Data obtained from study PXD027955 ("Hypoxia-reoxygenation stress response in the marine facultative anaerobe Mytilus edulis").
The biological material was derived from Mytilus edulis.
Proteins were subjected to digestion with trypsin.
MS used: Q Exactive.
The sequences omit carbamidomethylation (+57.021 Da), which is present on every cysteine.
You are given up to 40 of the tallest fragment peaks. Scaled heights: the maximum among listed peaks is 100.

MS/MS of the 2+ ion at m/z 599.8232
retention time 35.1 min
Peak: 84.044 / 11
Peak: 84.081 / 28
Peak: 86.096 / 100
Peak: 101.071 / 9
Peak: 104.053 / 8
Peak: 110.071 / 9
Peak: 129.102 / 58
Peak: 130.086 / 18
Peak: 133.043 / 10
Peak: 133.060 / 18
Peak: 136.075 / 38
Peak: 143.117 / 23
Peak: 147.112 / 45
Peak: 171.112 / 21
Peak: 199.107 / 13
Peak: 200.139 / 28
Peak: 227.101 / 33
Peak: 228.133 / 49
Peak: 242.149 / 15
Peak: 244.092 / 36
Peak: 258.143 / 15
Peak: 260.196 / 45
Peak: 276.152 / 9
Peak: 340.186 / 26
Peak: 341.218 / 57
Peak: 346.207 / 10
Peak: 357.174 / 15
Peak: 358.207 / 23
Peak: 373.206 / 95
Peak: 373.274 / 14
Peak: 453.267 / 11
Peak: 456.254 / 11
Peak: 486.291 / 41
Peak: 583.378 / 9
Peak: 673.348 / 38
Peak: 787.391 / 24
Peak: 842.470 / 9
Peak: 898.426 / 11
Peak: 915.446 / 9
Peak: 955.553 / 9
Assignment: AVIQNPTEAQK
Chance of being right: 99%
Error: -2.9 ppm
Intensity explained: 46%
Bond coverage: 6 of 10
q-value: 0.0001
Taxon: Mytilus edulis
Observed mass: 1197.632 Da
Peak identities: 84.044 is imm. E-H2O, 84.081 is imm. K-NH3, 86.096 is imm. L/I, 101.071 is imm. Q, 129.102 is y1-H2O, 130.086 is y1-NH3, 143.117 is a2, 147.112 is y1, 171.112 is b2, 258.143 is y2-NH3, 341.218 is internal VIQ, 346.207 is y3, 673.348 is y6, 787.391 is y7, 898.426 is y8-NH3, 915.446 is y8